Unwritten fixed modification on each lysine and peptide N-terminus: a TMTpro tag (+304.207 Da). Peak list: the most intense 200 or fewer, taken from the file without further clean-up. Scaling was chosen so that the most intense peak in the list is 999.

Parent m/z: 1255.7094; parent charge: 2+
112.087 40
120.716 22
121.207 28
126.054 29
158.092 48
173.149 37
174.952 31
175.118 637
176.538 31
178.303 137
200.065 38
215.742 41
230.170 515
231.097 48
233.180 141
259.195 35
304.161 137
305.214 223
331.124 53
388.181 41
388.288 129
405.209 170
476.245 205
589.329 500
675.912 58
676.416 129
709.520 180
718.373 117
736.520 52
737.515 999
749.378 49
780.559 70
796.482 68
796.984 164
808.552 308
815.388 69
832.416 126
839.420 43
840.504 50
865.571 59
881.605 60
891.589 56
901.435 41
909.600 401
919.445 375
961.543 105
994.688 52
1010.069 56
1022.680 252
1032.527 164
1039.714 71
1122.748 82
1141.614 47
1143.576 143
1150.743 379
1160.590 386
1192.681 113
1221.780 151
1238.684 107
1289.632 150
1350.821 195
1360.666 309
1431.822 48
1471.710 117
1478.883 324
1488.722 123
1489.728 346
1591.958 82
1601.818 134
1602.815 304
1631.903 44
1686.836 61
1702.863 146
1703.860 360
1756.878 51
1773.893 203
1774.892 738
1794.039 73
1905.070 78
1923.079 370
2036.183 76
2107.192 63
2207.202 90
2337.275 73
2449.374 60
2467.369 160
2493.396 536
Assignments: 175.118 is y1 +R; 304.161 is y2 +E; 405.209 is y3 +T; 476.245 is y4 +A; 589.329 is y5 +L; 718.373 is y6 +E; 832.416 is y7 +N; 919.445 is y8 +S; 1032.527 is y9 +L; 1160.590 is y10 +Q; 1289.632 is y11 +E; 1360.666 is y12 +A; 1488.722 is y13 +Q; 1601.818 is y14 +L; 1702.863 is y15 +T; 1773.893 is y16 +A; 737.515 is b1 +K; 808.552 is b2 +A; 909.600 is b3 +T; 1022.680 is b4 +L; 1150.743 is b5 +Q; 1221.780 is b6 +A; 1350.821 is b7 +E; 1478.883 is b8 +Q; 1591.958 is b9 +L; 796.482 is b9^2+; 961.543 is b12^2+ +SNE; 158.092 is y1-NH3; 388.181 is y3-NH3; 815.388 is y7-NH3; 901.435 is y8-H2O; 1471.710 is y13-NH3; 1756.878 is y16-NH3; 891.589 is b3-H2O; 1905.070 is b12-NH3; 709.520 is a1; 780.559 is a2; 881.605 is a3; 994.688 is a4; 1122.748 is a5; 231.097 is int(TE); 331.124 is int(SNE); 112.087 is R-NH3 immonium; 305.214 is tag ion
ID: KATLQAEQLSNELATER (confidence 0.99)
Formula: C95[13C]14H186N26[15N]4O36
Matched intensity: 59%
Bonds covered: 16 of 16
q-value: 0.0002
Protein: Myosin-11 (Myh11, O08638)
Species: Mus musculus
Neutral mass: 2509.404 Da

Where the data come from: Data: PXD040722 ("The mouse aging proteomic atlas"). The sample originates from Mus musculus. Protease: trypsin. These spectra were measured on Orbitrap Fusion Lumos.